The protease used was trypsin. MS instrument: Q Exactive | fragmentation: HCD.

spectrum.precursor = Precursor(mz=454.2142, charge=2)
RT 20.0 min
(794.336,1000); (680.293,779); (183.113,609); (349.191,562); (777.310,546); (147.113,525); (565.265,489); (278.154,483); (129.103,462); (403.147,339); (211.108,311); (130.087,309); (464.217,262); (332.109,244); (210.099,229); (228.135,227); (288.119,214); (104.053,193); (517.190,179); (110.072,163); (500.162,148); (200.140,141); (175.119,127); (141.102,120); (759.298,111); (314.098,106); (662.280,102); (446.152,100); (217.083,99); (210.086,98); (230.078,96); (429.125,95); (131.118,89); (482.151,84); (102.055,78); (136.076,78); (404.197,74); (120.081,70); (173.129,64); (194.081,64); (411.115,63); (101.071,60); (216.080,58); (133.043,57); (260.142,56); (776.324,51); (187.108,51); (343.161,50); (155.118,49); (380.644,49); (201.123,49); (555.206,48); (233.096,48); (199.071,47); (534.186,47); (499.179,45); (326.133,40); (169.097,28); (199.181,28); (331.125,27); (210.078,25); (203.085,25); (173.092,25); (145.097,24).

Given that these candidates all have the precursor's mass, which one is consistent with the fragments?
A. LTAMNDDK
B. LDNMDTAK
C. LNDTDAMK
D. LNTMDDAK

(C)
Looking at matched b and y ions, we get 2 for A, 4 for B, 9 for C and 4 for D.

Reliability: 0.99
Peak assignments: M immonium (104.053), y1-18 (129.103), y1-17 (130.087), y1 (147.113), int. DT-18 (199.071), a2 (200.140), int. AM (203.085), b2-17 (211.108), int. DT (217.083), b2 (228.135), int. ND (230.078), y2-18 (260.142), y2 (278.154), int. TDA (288.119), int. DTD-18 (314.098), b3-17 (326.133), int. NDT (331.125), int. DTD (332.109), b3 (343.161), y3 (349.191), int. DTDA (403.147), int. NDTD (446.152), y4 (464.217), y5 (565.265), y6-18 (662.280), y6 (680.293), y7-18 (776.324), y7-17 (777.310), y7 (794.336)